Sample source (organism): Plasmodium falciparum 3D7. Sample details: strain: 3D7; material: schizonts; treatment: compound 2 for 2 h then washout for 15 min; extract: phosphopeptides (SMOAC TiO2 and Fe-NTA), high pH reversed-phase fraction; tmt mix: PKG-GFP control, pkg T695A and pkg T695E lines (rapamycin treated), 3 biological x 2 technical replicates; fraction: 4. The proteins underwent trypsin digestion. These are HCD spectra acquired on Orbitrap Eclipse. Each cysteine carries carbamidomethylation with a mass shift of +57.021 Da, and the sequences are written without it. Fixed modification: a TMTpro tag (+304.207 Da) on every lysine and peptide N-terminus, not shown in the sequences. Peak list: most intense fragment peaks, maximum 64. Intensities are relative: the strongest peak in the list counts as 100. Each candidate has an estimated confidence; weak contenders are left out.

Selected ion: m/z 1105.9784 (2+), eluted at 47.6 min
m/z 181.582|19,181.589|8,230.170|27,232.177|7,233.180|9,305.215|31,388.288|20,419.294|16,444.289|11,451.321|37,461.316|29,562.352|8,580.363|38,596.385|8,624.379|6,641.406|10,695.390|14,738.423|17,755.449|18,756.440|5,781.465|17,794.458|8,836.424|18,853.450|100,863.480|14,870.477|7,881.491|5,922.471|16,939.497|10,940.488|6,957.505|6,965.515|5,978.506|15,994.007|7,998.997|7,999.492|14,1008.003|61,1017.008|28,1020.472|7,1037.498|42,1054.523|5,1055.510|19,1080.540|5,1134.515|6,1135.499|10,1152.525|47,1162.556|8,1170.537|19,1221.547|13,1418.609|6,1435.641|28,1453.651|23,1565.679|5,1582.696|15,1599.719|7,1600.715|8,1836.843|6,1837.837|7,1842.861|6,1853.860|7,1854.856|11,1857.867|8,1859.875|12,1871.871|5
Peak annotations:
m/z 451.321: y1
m/z 580.363: y2
m/z 695.390: y3
m/z 794.458: y4
m/z 461.316: b1
m/z 624.379: b2
m/z 738.423: b3
m/z 853.450: b4
m/z 562.352: y2-18
m/z 863.480: y5-98
m/z 978.506: y6-98
m/z 836.424: b4-17
m/z 922.471: b5-98
m/z 1037.498: b6-98
m/z 1152.525: b7-98
m/z 596.385: a2
m/z 305.215: whole tag
ID: RYNDS(ph)DDS(ph)VDEK
Chance of being right: 99%
Modified residues: phosphorylation on S5 and phosphorylation on S8
Monoisotopic mass: 2209.9427 Da
Protein: VAC14 domain-containing protein, putative (PF3D7_1225700, Q8I5G0)
Species: Plasmodium falciparum
Measured neutral mass: 2209.942 Da
Order not shown by the fragments: S5-S8